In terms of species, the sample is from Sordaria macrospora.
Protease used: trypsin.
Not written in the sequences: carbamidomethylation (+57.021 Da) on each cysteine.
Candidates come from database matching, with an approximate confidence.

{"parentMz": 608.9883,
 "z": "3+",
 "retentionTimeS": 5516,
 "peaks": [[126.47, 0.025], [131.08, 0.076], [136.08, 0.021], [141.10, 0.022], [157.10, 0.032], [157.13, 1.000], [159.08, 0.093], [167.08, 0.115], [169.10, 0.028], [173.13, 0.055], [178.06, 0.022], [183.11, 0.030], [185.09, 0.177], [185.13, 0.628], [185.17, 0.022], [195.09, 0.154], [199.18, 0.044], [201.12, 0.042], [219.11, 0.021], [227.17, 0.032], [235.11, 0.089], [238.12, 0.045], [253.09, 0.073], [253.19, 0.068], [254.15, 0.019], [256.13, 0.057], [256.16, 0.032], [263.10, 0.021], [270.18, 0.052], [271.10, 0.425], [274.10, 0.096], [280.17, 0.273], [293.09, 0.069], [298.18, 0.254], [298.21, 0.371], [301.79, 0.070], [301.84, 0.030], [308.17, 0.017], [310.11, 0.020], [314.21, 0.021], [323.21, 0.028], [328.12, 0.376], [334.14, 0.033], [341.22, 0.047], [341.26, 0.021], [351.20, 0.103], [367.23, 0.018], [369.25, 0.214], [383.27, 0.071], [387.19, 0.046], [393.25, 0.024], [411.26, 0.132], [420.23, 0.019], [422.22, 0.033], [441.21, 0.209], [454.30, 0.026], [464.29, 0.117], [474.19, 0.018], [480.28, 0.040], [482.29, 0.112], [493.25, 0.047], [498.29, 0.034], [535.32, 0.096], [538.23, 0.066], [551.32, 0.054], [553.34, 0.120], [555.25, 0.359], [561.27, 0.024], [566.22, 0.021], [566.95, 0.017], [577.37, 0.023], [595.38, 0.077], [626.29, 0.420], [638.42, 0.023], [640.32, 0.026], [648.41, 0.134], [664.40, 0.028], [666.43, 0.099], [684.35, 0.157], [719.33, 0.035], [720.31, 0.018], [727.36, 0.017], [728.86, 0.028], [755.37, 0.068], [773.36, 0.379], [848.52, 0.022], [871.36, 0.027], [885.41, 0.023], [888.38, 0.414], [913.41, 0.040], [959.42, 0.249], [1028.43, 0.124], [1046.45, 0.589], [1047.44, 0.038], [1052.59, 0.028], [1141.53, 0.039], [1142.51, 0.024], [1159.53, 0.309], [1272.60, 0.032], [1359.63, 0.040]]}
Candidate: AIIAPSILSADFANLGHD
ID confidence: 99%
Formula: C82H129N21O26; Calculated mass: 1823.9418 Da; Intensity explained: 82%; Cleavages seen: 14 of 17; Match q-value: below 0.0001; From protein: Ribulose-phosphate 3-epimerase (SMACR_00452, A0A8S8ZUJ6); Protein positions: 5-22; Species: Sordaria macrospora; Measured neutral mass: 1823.943 Da; Cleavage: one end was not made by the enzyme; Order not shown by the fragments: A1-I2, P5-S6, H17-D18
Ion assignments: SA-CO internal = 131.08; AP-CO internal = 141.10; PS-CO internal = 157.10; a2 = 157.13; SA internal = 159.08; PS-H2O internal = 167.08; AP internal = 169.10; SI-CO internal = 173.13; SI-H2O internal = 183.11; PS internal = 185.09; b2 = 185.13; GH internal = 195.09; II-CO internal = 199.18; SI internal = 201.12; FA internal = 219.11; II internal = 227.17; DF-CO internal = 235.11; APS-H2O internal = 238.12; y2-H2O = 253.09; APS internal = 256.13; DF internal = 263.10; y2 = 271.10; SAD internal = 274.10; PSI-H2O internal = 280.17; PSI internal = 298.18; b3 = 298.21; LGH internal = 308.17; y3-H2O = 310.11; SIL internal = 314.21; y3 = 328.12; ADF internal = 334.14; a4 = 341.26; b4 = 369.25; y7 2+ = 387.19; PSIL internal = 411.26; NLGH internal = 422.22; y4 = 441.21; PSILS internal = 498.29; b6-H2O = 535.32; y5-NH3 = 538.23; b6 = 553.34; y5 = 555.25; y6 = 626.29; b7-H2O = 648.41; y14 2+ = 728.86; y15-H2O 2+ = 755.37; y7 = 773.36; b9-H2O = 848.52; y8-NH3 = 871.36; y8 = 888.38; y9 = 959.42; y10-H2O = 1028.43; y10 = 1046.45; b11 = 1052.59; y11-H2O = 1141.53; y11-NH3 = 1142.51; y11 = 1159.53